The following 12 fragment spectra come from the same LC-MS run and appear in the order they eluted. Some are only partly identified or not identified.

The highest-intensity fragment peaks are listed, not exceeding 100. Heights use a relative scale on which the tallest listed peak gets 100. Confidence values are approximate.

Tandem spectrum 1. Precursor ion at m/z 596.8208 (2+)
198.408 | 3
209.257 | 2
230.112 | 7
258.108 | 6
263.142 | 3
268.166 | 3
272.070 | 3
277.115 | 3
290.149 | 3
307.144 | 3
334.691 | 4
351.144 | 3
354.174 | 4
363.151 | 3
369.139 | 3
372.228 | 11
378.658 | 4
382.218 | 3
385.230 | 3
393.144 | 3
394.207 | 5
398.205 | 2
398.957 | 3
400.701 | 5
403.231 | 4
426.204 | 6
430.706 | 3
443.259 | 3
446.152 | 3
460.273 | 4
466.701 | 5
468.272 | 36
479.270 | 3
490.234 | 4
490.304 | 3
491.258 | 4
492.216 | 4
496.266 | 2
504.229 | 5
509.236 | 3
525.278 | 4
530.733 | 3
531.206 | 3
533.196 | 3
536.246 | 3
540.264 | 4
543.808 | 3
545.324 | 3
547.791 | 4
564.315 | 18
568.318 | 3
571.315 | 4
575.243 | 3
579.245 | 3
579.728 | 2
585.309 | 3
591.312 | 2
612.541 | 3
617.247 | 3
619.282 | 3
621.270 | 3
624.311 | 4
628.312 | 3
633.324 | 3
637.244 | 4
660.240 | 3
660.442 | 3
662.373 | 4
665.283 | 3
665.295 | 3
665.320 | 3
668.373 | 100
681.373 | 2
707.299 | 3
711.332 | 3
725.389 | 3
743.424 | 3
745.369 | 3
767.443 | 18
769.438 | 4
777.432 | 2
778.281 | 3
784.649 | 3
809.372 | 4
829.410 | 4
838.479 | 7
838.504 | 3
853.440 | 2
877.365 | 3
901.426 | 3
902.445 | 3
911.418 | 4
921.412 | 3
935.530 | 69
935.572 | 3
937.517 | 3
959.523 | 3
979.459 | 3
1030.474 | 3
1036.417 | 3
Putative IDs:
  [Carbamidomethyl]-AEPAVPQAPQK (confidence 60%)
  AE[Carbamidomethyl]PAVPQAPQK (confidence 10%)
  something else (confidence 30%)
Assigned peaks for the leading candidate: 372.228 y3 | 443.259 y4 | 571.315 y5 | 668.373 y6 | 334.691 y6++ | 767.443 y7 | 838.479 y8 | 935.530 y9 | 468.272 y9++ | 258.108 b2 | 426.204 b4 | 901.426 b9-NH3 | 230.112 a2 | 398.205 a4 | 268.166 internal-PAV | 394.207 internal-PQAP | 564.315 internal-PAVPQA

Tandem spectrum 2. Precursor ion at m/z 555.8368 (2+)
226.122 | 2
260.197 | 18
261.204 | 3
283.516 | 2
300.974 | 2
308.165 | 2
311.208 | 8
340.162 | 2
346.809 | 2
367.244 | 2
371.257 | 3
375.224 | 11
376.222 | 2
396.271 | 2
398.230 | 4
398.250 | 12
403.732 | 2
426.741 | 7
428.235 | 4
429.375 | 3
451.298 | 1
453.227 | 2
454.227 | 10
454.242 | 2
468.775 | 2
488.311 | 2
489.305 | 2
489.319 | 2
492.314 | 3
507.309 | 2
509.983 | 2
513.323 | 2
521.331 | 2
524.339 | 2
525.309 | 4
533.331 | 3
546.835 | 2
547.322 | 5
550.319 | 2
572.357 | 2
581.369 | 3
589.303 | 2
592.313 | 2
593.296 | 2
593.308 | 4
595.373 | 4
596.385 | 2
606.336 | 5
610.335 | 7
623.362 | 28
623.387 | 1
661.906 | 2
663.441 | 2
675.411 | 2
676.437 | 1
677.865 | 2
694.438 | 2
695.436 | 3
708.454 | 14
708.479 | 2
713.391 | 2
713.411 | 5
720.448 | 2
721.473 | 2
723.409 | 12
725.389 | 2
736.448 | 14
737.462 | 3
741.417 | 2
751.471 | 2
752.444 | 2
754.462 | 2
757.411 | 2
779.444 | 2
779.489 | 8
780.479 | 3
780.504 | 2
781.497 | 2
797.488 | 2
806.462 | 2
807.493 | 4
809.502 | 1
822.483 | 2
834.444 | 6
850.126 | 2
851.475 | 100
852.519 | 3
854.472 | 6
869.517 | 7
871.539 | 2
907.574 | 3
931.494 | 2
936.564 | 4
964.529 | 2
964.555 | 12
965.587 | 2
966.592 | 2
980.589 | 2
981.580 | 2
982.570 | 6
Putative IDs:
  [Carbamidomethyl]-AIRPQIDLK (confidence 70%)
  something else (confidence 30%)
Assigned peaks: 260.197 y2 | 375.224 y3 | 488.311 y4 | 713.411 y6 | 869.517 y7 | 398.250 b3 | 623.362 b5 | 736.448 b6 | 851.475 b7 | 964.555 b8 | 965.587 y8-NH3 | 606.336 b5-NH3 | 834.444 b7-NH3 | 708.454 a6 | 936.564 a8 | 546.835 precursor-H2O++ | 547.322 precursor-NH3++ | 367.244 internal-IRP | 454.227 internal-PQID | 966.592 y8-NH3 iso1

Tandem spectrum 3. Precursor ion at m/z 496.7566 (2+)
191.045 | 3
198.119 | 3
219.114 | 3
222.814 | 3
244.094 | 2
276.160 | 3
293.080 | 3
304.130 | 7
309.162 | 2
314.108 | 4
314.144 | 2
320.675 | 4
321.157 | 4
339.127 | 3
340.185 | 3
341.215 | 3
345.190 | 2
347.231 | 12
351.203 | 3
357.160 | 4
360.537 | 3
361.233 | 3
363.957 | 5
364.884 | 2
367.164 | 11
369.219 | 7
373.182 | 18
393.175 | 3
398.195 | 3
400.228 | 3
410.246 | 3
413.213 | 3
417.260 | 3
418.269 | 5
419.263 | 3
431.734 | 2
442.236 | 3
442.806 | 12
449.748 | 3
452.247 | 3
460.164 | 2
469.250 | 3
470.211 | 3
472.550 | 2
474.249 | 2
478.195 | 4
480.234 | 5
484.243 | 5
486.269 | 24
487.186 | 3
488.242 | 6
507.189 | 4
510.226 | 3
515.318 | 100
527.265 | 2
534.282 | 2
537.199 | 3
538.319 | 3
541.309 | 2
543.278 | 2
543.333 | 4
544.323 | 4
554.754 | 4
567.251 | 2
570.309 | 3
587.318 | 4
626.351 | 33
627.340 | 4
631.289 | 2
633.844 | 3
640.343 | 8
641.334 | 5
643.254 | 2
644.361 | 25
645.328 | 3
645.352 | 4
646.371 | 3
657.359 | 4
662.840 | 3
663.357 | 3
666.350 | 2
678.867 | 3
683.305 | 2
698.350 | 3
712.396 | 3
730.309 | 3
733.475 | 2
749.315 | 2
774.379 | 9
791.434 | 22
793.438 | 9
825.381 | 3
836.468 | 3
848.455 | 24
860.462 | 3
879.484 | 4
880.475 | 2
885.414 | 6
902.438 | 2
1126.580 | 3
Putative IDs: no reliable match

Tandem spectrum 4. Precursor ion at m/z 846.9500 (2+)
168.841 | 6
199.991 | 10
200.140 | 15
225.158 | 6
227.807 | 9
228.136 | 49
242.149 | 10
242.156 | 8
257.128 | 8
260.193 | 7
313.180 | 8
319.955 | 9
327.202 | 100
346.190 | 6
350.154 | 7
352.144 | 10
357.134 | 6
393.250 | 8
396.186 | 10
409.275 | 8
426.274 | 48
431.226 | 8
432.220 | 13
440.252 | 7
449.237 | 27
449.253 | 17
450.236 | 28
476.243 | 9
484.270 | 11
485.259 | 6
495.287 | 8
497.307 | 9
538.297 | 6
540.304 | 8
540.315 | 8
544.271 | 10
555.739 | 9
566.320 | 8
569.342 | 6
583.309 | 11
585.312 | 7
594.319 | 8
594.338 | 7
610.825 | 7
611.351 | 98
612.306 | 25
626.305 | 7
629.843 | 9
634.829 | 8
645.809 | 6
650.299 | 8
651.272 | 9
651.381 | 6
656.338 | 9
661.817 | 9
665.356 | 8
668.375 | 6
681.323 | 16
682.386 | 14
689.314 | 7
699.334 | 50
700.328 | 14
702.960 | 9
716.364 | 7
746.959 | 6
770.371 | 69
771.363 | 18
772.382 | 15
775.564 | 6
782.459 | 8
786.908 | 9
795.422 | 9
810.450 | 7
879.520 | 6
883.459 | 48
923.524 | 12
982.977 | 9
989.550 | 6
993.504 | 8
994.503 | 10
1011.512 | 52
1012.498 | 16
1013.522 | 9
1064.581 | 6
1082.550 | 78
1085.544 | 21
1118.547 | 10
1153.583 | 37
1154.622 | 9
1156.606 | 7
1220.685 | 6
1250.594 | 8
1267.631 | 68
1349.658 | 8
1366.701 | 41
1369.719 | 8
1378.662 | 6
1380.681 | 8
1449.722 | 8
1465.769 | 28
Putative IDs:
  [Carbamidomethyl]-AVVVNAAQLASYSQSK (confidence 70%)
  something else (confidence 30%)
Assigned peaks: 449.237 y4 | 612.306 y5 | 699.334 y6 | 770.371 y7 | 883.459 y8 | 1011.512 y9 | 1082.550 y10 | 1153.583 y11 | 1267.631 y12 | 1366.701 y13 | 1465.769 y14 | 228.136 b2 | 327.202 b3 | 426.274 b4 | 540.315 b5 | 611.351 b6 | 682.386 b7 | 810.450 b8 | 923.524 b9 | 431.226 y4-H2O | 681.323 y6-H2O | 993.504 y9-H2O | 1250.594 y12-NH3 | 1349.658 y13-NH3 | 594.319 b6-NH3 | 665.356 b7-NH3 | 1064.581 b11-NH3 | 200.140 a2 | 782.459 a8 | 242.149 internal-QL | 994.503 y9-H2O iso1

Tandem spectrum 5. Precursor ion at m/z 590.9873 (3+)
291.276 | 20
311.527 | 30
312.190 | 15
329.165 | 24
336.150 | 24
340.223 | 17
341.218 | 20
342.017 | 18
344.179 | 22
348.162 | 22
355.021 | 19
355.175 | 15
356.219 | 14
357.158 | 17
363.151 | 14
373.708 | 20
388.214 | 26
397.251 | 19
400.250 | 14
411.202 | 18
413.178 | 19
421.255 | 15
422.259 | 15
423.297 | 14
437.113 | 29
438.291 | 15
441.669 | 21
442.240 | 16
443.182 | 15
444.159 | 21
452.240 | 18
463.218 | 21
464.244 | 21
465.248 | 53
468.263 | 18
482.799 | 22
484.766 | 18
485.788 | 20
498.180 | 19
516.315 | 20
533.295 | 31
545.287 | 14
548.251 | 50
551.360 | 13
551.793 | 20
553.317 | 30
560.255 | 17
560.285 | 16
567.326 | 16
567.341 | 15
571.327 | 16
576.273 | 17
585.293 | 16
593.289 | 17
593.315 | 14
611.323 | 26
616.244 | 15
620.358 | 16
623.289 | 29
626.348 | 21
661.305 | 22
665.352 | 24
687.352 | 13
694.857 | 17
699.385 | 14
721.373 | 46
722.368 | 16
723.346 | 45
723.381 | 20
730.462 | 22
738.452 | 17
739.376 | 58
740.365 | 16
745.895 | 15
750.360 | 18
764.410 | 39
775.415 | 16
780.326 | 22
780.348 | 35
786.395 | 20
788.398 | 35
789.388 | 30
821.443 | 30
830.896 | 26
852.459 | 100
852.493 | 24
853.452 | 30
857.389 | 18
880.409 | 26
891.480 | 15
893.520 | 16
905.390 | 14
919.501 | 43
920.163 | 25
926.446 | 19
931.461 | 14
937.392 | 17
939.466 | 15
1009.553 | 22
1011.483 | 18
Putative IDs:
  [Carbamidomethyl]-LLHDQVGVIQFGPYK (confidence 30%)
  LLH[Carbamidomethyl]DQVGVIQFGPYK (confidence 10%)
  something else (confidence 60%)
Assigned peaks for the leading candidate: 464.244 y4 | 611.323 y5 | 739.376 y6 | 852.459 y7 | 421.255 b3 | 919.501 b8

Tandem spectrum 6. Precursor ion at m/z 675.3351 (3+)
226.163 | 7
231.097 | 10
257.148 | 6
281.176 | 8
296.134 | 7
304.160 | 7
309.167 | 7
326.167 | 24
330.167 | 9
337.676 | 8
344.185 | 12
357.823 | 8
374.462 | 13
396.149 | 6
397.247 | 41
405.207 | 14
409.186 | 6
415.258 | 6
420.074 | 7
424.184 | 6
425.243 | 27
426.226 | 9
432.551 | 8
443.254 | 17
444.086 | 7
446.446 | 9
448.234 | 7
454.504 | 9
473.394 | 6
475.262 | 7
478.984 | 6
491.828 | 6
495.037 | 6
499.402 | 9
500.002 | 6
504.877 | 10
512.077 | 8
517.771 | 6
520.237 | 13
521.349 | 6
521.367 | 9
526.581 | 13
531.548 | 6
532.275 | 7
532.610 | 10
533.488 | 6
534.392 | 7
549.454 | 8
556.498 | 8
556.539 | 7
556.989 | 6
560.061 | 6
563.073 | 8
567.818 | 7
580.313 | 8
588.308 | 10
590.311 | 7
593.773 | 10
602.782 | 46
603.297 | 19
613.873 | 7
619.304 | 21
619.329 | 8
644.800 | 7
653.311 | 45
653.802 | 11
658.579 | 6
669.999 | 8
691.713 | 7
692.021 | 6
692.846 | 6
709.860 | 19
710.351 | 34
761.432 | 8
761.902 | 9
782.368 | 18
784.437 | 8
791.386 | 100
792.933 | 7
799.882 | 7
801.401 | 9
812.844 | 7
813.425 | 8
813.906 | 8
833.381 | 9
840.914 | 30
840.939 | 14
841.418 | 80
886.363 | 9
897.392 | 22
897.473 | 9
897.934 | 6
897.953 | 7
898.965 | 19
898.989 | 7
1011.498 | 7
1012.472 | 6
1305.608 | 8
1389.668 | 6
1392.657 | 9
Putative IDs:
  ETLVYLTH[Carbamidomethyl]LDYVDTER (confidence 75%)
  something else (confidence 25%)
Assigned peaks: 304.160 y2 | 405.207 y3 | 520.237 y4 | 619.304 y5 | 782.368 y6 | 897.392 y7 | 602.782 y9++ | 1305.608 y10 | 653.311 y10++ | 709.860 y11++ | 791.386 y12++ | 840.914 y13++ | 897.473 y14++ | 231.097 b2 | 344.185 b3 | 443.254 b4 | 593.773 y9-H2O++ | 644.800 y10-NH3++ | 326.167 b3-H2O | 425.243 b4-H2O | 588.308 b5-H2O | 801.401 b13-H2O++ | 415.258 a4

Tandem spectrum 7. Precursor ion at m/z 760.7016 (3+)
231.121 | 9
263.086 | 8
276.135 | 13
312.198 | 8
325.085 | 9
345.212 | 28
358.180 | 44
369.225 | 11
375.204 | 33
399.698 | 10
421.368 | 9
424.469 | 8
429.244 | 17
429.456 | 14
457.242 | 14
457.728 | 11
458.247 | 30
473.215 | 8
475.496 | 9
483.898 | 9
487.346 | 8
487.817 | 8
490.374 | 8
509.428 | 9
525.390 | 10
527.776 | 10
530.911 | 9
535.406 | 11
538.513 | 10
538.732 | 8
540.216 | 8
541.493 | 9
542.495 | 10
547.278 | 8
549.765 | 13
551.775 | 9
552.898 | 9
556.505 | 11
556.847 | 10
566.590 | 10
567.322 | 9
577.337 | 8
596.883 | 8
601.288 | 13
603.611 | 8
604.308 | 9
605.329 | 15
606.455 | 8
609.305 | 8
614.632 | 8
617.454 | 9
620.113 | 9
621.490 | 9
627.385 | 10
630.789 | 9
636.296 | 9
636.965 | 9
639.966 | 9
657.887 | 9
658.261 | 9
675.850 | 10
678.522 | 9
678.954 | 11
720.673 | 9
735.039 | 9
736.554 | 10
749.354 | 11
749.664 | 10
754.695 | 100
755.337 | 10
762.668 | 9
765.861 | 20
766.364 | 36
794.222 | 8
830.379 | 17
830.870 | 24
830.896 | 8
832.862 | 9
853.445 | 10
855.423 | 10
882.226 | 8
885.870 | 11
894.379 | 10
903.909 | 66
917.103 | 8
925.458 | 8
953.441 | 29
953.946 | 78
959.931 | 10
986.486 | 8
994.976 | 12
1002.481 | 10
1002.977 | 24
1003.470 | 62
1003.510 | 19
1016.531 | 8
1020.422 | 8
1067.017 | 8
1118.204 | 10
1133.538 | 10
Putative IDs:
  QFVVFEGNH[Carbamidomethyl]YFYSPYPTK (confidence 70%)
  something else (confidence 30%)
Assigned peaks: 345.212 y3 | 605.329 y5 | 855.423 y7 | 1002.481 y8 | 765.861 y12++ | 830.379 y13++ | 903.909 y14++ | 953.441 y15++ | 1002.977 y16++ | 276.135 b2 | 375.204 b3 | 358.180 b3-NH3 | 457.242 b4-NH3 | 604.308 b5-NH3 | 630.789 b10-H2O++ | 959.931 b15-NH3++ | 754.695 precursor-H2O+++ | 766.364 y12++ iso1

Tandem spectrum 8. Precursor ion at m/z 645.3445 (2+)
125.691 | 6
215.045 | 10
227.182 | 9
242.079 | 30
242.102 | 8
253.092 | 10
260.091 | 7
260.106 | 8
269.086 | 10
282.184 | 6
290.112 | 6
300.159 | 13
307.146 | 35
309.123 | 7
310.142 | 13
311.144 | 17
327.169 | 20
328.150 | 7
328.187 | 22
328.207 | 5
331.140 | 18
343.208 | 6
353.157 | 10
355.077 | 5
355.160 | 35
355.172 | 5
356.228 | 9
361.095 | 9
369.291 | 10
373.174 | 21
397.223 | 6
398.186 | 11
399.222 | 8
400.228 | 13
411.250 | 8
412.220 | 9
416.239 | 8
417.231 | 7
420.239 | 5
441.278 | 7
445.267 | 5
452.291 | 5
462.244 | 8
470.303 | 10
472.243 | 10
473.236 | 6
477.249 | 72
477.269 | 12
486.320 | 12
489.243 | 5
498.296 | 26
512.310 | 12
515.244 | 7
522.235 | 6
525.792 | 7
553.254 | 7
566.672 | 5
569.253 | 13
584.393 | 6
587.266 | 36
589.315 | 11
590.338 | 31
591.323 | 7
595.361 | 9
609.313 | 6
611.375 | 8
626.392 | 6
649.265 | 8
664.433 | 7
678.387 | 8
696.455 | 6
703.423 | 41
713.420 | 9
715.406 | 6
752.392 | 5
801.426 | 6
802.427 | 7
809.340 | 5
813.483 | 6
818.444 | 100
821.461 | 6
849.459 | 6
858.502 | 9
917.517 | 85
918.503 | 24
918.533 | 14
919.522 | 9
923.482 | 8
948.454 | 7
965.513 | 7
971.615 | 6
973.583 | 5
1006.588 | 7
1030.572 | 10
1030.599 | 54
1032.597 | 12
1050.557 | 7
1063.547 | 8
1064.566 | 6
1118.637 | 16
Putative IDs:
  [Carbamidomethyl]-DSLVDIIGIC[Carbamidomethyl]K (confidence 70%)
  something else (confidence 30%)
Assigned peaks: 307.146 y2 | 477.249 y4 | 590.338 y5 | 703.423 y6 | 818.444 y7 | 917.517 y8 | 1030.599 y9 | 260.091 b2 | 373.174 b3 | 472.243 b4 | 587.266 b5 | 801.426 y7-NH3 | 242.079 b2-H2O | 355.160 b3-H2O | 569.253 b5-H2O | 328.187 internal-LVD

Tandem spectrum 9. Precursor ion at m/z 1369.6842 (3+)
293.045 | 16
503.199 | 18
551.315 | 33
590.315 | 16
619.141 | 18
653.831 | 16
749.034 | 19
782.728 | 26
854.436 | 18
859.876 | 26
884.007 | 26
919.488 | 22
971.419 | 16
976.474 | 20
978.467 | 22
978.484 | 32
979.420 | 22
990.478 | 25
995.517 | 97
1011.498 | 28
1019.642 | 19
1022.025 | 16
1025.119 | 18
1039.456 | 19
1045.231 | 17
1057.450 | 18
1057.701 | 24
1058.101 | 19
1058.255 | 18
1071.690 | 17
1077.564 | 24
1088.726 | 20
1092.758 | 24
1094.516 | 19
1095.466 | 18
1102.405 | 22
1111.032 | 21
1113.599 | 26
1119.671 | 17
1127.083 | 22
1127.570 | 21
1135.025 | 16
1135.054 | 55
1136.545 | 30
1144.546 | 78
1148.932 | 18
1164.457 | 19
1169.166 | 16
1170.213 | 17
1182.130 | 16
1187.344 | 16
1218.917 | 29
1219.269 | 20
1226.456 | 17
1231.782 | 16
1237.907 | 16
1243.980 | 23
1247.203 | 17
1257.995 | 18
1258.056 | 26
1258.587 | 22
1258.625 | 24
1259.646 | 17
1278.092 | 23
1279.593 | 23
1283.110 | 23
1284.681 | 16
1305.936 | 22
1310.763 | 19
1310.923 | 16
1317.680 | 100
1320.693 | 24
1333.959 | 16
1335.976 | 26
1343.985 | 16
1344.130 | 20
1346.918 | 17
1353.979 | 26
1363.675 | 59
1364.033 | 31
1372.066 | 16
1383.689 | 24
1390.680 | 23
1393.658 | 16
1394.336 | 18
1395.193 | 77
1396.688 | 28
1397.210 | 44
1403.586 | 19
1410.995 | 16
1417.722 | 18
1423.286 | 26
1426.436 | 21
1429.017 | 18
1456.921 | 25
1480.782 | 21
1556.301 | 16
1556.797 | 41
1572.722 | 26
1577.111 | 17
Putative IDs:
  SAPVPVTTQNPPGAPPNVLWQTPLAWQNPSGWQNQTAR picked at isotope +1 (confidence 45%)
  something else (confidence 55%)
Assigned peaks: 1144.546 y10 | 1258.587 y11 | 1572.722 y13 | 1135.054 y19++ | 1395.193 y24++ | 1556.301 y28++ | 551.315 b6 | 995.517 b10 | 1317.680 b14 | 978.484 b10-NH3 | 1363.675 precursor-NH3+++ | 1556.797 y28++ iso1

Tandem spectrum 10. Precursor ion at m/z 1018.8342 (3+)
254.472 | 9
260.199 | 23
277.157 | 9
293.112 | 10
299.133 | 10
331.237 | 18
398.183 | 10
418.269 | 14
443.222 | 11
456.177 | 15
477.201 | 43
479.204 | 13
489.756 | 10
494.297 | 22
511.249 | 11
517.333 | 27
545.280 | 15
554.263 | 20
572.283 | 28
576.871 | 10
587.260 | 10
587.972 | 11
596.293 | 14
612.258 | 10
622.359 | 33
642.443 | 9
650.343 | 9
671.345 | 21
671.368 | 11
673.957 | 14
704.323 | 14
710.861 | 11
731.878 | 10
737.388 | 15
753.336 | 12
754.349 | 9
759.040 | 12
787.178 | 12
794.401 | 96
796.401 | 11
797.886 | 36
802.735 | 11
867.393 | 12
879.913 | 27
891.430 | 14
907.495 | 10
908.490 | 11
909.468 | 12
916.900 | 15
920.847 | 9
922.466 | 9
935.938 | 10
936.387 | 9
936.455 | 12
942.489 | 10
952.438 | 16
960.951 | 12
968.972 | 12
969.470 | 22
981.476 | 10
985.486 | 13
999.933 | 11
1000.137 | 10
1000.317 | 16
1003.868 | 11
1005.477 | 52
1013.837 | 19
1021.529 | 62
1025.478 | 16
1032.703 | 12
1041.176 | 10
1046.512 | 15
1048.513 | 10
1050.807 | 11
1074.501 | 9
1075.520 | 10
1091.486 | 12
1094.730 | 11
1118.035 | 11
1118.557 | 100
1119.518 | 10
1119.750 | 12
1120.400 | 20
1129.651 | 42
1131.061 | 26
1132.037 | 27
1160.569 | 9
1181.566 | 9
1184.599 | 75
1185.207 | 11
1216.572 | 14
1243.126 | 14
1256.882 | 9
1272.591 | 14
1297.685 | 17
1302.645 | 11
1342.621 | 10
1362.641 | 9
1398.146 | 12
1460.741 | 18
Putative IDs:
  TH[Carbamidomethyl]YIVGYNLPSYEYLYNLGDQYALK (confidence 45%)
  [Carbamidomethyl]-THYIVGYNLPSYEYLYNLGDQYALK (confidence 10%)
  something else (confidence 45%)
Assigned peaks for the leading candidate: 260.199 y2 | 331.237 y3 | 494.297 y4 | 622.359 y5 | 737.388 y6 | 794.401 y7 | 907.495 y8 | 1021.529 y9 | 1184.599 y10 | 1297.685 y11 | 1460.741 y12 | 968.972 y16++ | 572.283 b4 | 671.345 b5 | 891.430 b7 | 1005.477 b8 | 1118.557 b9 | 1302.645 b11 | 797.886 b13++ | 935.938 b15++ | 1074.501 b17++ | 1131.061 b18++ | 1362.641 b22++ | 1398.146 b23++ | 554.263 b4-H2O | 1272.591 b21-NH3++ | 277.157 internal-YI | 293.112 internal-YE | 456.177 internal-YEY | 477.201 internal-PSYE | 908.490 y8 iso1 | 969.470 y16++ iso1

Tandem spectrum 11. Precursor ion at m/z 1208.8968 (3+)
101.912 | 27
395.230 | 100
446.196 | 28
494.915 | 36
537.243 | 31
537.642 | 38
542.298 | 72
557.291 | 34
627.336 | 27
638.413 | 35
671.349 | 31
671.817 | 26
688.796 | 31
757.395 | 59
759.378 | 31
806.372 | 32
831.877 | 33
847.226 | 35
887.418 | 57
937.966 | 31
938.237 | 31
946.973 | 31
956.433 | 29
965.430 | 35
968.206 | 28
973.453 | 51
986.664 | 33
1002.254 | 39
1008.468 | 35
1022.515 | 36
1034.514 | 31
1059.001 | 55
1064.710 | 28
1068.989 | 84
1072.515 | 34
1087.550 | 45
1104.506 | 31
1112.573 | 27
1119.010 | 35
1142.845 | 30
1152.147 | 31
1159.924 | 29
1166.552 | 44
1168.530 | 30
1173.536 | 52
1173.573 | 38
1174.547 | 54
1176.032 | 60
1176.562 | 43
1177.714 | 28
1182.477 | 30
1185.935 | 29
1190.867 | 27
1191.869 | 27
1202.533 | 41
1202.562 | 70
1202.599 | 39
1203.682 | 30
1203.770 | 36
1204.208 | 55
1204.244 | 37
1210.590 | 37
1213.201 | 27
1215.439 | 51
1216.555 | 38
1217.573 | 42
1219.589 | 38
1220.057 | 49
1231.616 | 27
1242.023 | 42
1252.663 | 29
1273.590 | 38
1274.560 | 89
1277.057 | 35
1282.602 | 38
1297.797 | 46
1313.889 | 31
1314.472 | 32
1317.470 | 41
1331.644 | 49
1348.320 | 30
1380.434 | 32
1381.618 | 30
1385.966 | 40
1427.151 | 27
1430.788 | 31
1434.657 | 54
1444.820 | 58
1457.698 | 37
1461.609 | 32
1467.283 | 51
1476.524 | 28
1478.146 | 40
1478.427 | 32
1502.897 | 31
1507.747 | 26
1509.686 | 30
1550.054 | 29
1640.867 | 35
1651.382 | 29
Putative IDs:
  EALKDEYDDLSDLTAAQQETLSDWESQFTFK picked at isotope +1 (confidence 40%)
  something else (confidence 60%)
Assigned peaks: 395.230 y3 | 542.298 y4 | 757.395 y6 | 1072.515 y8 | 1274.560 y10 | 1008.468 y17++ | 1059.001 y18++ | 1216.555 y21++ | 557.291 b5 | 1119.010 b20++ | 1174.547 b10-H2O | 688.796 b12-H2O++ | 831.877 b15-NH3++ | 1166.552 b21-H2O++ | 1202.562 precursor-H2O+++

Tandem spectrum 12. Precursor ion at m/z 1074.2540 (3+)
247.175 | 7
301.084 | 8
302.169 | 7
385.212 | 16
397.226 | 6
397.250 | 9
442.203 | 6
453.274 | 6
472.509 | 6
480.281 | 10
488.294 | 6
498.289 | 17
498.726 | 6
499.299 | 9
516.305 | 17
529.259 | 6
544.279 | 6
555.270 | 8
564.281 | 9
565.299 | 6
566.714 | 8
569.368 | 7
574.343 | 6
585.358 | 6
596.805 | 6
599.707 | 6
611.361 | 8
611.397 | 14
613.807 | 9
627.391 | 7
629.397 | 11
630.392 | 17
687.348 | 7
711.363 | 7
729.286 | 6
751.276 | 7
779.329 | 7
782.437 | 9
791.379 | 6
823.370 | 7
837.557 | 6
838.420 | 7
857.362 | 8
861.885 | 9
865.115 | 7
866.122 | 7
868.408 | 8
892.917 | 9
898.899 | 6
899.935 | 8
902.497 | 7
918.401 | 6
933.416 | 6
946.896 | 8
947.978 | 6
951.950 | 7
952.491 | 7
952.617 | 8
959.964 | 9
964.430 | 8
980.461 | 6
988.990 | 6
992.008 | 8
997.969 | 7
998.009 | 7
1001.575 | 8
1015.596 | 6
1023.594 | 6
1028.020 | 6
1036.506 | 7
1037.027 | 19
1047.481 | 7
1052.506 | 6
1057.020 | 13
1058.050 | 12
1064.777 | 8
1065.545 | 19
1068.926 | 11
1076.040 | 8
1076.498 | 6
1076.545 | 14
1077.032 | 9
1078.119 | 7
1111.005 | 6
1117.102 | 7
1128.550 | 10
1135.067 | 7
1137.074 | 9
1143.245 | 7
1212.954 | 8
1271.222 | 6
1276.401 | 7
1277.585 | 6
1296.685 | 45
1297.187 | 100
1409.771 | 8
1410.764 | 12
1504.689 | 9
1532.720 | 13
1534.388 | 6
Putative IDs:
  STLTLIPLLGVH[Carbamidomethyl]EVVFAFVTDEHAQGTLR (confidence 30%)
  STLTLIPLLGVHE[Carbamidomethyl]VVFAFVTDEHAQGTLR (confidence 5%)
  something else (confidence 65%)
Assigned peaks for the leading candidate: 782.437 y7 | 564.281 y10++ | 613.807 y11++ | 687.348 y12++ | 1057.020 y18++ | 1135.067 y20++ | 1296.685 y23++ | 1409.771 y25++ | 302.169 b3 | 516.305 b5 | 629.397 b6 | 952.617 b9 | 555.270 y10-H2O++ | 385.212 b4-H2O | 498.289 b5-H2O | 1297.187 y23++ iso1

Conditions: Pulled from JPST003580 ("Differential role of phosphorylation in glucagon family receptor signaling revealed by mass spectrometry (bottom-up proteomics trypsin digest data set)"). Sample origin: Homo sapiens. Peptides were generated by digestion with trypsin.